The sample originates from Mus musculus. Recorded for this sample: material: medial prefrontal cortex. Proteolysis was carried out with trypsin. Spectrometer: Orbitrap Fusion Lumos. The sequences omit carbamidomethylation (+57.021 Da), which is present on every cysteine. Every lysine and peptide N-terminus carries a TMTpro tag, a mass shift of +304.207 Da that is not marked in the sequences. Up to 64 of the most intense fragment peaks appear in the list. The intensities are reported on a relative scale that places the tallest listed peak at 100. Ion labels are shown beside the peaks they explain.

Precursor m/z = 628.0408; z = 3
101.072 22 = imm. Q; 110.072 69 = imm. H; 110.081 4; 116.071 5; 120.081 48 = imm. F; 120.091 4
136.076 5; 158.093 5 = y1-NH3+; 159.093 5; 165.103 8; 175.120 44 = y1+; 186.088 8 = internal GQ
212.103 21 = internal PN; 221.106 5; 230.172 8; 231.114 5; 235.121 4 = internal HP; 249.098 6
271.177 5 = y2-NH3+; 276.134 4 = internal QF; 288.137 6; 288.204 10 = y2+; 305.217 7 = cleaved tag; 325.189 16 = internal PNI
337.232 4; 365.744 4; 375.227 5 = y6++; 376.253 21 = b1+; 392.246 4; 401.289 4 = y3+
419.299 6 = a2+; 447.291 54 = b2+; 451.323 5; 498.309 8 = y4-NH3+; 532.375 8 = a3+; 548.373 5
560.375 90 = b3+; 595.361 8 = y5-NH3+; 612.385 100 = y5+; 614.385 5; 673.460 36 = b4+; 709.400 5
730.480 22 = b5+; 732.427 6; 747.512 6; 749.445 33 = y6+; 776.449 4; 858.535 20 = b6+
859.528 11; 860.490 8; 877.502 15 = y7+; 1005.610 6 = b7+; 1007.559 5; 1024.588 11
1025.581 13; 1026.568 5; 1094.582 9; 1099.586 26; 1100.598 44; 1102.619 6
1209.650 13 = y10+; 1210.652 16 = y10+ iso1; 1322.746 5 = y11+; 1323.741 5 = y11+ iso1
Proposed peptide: AALLGQFQHPNILR
Probability correct: 99%
Modifications: only the fixed ones; Share of listed intensity explained: 75%; Cleavages seen: 12 of 13; Observed mass: 1881.101 Da